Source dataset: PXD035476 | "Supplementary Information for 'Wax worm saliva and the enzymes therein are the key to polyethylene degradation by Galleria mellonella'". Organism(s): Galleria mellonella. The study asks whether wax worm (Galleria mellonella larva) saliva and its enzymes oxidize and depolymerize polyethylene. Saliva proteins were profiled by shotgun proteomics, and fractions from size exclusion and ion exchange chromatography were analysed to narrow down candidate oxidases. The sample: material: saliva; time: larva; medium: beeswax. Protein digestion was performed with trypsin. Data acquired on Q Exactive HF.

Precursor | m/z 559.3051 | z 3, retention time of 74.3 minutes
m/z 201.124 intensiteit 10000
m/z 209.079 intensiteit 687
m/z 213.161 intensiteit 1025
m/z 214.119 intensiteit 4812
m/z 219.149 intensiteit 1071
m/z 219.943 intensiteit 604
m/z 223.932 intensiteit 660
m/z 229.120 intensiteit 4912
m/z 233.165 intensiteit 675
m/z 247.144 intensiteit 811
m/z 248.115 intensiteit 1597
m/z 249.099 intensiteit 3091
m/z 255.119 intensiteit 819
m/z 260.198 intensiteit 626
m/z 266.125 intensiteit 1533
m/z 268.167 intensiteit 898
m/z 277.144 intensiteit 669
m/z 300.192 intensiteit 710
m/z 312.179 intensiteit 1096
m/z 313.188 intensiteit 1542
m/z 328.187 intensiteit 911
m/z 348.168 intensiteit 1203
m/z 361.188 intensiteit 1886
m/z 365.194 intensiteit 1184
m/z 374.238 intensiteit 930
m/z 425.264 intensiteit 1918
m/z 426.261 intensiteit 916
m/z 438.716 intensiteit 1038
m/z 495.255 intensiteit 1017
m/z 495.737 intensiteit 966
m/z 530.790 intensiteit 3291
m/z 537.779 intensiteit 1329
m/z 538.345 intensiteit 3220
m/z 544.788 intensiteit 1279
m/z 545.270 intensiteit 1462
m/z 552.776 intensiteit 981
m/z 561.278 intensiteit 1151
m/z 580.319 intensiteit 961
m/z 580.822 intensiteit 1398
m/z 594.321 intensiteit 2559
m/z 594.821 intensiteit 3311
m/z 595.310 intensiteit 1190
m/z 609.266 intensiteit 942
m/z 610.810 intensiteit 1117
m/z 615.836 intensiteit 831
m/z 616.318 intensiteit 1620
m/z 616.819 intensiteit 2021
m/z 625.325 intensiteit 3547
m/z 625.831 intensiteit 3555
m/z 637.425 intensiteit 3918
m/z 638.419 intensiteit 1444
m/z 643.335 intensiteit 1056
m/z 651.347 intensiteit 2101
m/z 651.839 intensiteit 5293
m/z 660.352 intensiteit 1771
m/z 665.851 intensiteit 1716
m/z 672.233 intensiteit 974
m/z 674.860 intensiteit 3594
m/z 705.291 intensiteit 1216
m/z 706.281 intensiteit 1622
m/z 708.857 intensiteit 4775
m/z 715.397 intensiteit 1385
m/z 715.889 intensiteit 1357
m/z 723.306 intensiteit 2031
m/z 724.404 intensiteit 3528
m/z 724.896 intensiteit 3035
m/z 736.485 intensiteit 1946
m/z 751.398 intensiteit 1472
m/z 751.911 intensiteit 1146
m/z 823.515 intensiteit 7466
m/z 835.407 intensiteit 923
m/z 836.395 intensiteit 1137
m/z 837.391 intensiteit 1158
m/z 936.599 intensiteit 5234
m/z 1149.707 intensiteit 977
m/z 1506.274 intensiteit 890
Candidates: {"DLVVPLVSQVVDNLK + a calcium ion in place of two protons (+37.947 Da) (site open)": "possible"}
Measured neutral mass: 1674.893 Da
Interpreted peaks: 201.124 a2 | 229.120 b2 | 260.198 y2 | 300.192 a3 | 328.187 b3 | 374.238 y3 | 609.266 y5-NH3 | 616.318 y11-H2O++ | 616.819 y11-NH3++ | 625.325 y11++ | 625.831 y11++ iso1 | 665.851 y12-H2O++ | 674.860 y12++ | 715.397 y13-H2O++ | 715.889 y13-NH3++ | 724.404 y13++ | 835.407 y7-H2O | 836.395 y7-NH3 | 1149.707 b11